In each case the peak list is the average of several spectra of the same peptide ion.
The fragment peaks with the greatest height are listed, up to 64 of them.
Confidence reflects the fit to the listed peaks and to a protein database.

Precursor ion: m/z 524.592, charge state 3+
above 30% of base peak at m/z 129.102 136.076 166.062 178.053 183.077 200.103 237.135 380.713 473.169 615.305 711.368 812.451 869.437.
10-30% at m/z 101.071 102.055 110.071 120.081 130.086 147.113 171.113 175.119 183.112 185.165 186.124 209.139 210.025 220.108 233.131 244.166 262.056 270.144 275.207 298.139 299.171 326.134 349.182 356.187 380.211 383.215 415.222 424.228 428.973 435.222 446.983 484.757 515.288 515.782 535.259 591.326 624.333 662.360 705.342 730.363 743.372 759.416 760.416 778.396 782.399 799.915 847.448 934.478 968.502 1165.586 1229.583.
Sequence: EDVM(+15.99)IVSASGYEKK
Conf.: almost certain, 99%
Modified residues: oxidation on M4; Calculated monoisotopic mass: 1570.7549 Da; Intensity explained: 29%; Order not fixed by the main ion series: E1-I5, G10-E12
Identified fragments: 102.055 a_1; 129.102 y_1-18; 130.086 y_1-17; 136.076 immonium Y; 147.113 y_1; 275.207 y_2; 326.134 b_3-18; 356.187 y_6^2; 435.222 y_8^2; 473.169 b_4-18; 484.757 y_9^2; 624.333 y_5; 711.368 y_6; 782.399 y_7; 869.437 y_8; 968.502 y_9

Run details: The origin of the sample is Escherichia coli. Tandem mass spectra were obtained by HCD.